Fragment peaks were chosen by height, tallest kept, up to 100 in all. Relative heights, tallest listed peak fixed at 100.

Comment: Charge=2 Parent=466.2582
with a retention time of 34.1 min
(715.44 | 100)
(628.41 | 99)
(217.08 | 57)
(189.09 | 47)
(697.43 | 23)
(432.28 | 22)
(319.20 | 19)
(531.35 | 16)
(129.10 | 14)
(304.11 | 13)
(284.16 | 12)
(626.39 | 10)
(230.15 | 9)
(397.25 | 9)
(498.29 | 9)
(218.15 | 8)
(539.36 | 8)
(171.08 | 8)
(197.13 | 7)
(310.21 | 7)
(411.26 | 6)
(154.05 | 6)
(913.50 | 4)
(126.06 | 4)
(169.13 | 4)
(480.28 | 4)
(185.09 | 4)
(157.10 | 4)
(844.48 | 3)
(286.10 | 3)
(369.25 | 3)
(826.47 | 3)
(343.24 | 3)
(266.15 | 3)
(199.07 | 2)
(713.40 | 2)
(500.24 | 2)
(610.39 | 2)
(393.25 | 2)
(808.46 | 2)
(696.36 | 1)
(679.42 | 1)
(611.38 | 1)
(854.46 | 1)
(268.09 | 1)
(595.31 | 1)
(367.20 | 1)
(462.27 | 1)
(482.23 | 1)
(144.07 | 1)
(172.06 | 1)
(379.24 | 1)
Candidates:
#1 SESPVITKA (secure)
Modifications: none; Calculated monoisotopic mass: 930.5022 Da; Matched intensity: 87%; Bonds covered: 7 of 8; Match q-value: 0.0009; From protein: Nucleosome-remodeling factor subunit BPTF (BPTF, Q12830); Position in protein: 1229-1237; Order taken from the database: K8-A9
Peak assignments:
- y2, 218.15
- y3, 319.20
- y4, 432.28
- y5, 531.35
- y6, 628.41
- y7, 715.44
- y8, 844.48
- b2, 217.08
- b3, 304.11
- b5, 500.24
- y6-H2O, 610.39
- y6-NH3, 611.38
- y7-H2O, 697.43
- y8-H2O, 826.47
- b2-H2O, 199.07
- b3-H2O, 286.10
- b5-H2O, 482.23
- b6-H2O, 595.31
- b7-H2O, 696.36
- a2, 189.09
- SP-CO internal, 157.10
- PV-CO internal, 169.13
- SP internal, 185.09
- PV internal, 197.13
- TK internal, 230.15
- SPV-H2O internal, 266.15
- SPV internal, 284.16
- PVI internal, 310.21
- ITK internal, 343.24
- SPVI internal, 397.25
- PVIT internal, 411.26
- PVITK internal, 539.36

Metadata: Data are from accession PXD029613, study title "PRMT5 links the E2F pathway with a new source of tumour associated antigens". The sample originates from Homo sapiens. Peptides analyzed as is, no protease digest. Instrument for these spectra: Orbitrap Fusion Lumos.